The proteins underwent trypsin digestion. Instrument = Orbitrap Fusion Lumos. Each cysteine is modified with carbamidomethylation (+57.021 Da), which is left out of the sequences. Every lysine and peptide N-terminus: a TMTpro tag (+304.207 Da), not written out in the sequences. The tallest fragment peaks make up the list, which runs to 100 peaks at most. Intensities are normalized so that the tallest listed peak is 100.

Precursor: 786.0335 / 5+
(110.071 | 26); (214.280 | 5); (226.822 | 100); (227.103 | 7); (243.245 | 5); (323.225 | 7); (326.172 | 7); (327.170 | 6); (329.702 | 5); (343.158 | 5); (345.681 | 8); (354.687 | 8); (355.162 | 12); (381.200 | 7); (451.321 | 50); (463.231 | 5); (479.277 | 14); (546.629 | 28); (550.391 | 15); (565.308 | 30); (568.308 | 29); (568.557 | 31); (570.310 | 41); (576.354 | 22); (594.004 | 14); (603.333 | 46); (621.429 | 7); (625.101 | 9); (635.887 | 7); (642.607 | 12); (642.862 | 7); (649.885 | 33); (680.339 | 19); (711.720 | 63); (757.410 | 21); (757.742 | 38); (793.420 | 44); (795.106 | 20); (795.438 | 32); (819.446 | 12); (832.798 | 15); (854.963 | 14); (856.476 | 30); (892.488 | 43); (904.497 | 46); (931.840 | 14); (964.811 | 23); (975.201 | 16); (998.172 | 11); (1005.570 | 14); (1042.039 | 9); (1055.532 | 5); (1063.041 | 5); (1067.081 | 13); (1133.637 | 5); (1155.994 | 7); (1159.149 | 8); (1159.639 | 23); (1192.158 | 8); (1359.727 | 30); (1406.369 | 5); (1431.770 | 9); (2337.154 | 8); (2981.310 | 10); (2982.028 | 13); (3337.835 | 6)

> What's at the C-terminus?
Arginine, symbol R.

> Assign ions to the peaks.
ion	m/z
b14^3	711.720
b11^2	904.497
b11^3	603.333
y6	793.420
y7	892.488
b10^3	570.310
b15^3 M+1	757.742
b6^2	649.885
b16^3 M+1	795.438
b18^3	856.476
y4	565.308
y11	1359.727
b9^3	546.629
imm. H	110.071
b5^2	576.354
b15^3	757.410
b16^3	795.106
y5	680.339
b17^3	832.798
b10^2	854.963
b20^3	931.840
y8	1005.570
b7^3	479.277
b14^2	1067.081
b9^2	819.446
internal PEQ	355.162
b16^2	1192.158
internal PID	326.172
internal PE	227.103
y9	1133.637
internal PIDH	463.231

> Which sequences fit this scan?
DADKLFHSDAVPIDHLIAPEQLVIDNIYR [very high]